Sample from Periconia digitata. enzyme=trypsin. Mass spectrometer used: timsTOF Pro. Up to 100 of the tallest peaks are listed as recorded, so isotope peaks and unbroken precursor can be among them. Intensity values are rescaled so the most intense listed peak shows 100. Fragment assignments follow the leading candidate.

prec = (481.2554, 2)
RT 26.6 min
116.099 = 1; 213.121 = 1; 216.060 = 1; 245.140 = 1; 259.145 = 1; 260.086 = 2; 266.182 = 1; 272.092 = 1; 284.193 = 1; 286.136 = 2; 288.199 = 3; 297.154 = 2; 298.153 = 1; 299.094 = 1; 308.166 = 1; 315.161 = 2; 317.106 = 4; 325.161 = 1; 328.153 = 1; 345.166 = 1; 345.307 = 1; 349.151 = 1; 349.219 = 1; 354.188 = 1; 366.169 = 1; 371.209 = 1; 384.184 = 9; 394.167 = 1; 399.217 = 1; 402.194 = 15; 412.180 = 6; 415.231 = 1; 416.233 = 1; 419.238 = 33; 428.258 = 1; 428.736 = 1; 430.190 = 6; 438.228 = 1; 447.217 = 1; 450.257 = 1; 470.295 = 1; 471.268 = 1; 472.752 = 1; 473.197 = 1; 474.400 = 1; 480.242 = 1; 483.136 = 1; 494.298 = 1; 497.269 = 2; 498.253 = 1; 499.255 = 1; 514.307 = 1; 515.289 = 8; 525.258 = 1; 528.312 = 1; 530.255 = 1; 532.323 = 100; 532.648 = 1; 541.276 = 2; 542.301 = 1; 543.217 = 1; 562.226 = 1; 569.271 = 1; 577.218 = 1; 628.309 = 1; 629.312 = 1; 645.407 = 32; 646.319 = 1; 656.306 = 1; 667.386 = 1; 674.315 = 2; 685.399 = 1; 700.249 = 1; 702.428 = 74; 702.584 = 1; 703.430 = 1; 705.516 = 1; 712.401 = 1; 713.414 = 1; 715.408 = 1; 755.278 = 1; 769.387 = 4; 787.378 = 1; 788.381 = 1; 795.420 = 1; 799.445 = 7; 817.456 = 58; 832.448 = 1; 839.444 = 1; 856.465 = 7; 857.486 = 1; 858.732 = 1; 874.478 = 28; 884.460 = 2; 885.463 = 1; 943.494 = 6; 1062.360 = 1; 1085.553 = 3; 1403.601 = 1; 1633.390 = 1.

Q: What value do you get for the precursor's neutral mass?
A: 960.496 Da = 2 × (m/z − 1.00728).

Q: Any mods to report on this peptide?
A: No, there is none to report.

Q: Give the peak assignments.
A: y2 288.199; y3 419.238; y4 532.323; y5 645.407; y6 702.428; y7 817.456; y8 874.478; b3 260.086; b4 317.106; b5 430.190; b7 674.315; y4-NH3 515.289; y6-NH3 685.399; y7-H2O 799.445; y8-H2O 856.465; y8-H2O++ 428.736; b4-H2O 299.094; b5-H2O 412.180; b6-H2O 525.258; b7-H2O 656.306; b8-H2O 769.387; a5 402.194; a7 646.319; internal GLI 284.193; internal DGL 286.136; internal GLIM 415.231; internal GLIM 13C 416.233; y6 13C 703.430

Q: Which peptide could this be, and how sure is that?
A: SGDGLIMIR
Estimated confidence: 0.99

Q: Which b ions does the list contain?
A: b3, b4, b5 and b7.

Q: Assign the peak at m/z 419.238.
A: Peak at m/z 419.238, assigned y3: the last 3 residues (MIR), charge 1+.

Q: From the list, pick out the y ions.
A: y2, y3, y4, y5, y6, y7 and y8.

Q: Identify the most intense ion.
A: The peak at m/z 532.323 comes from y4, that is, the last 4 residues (IMIR), charge 1+.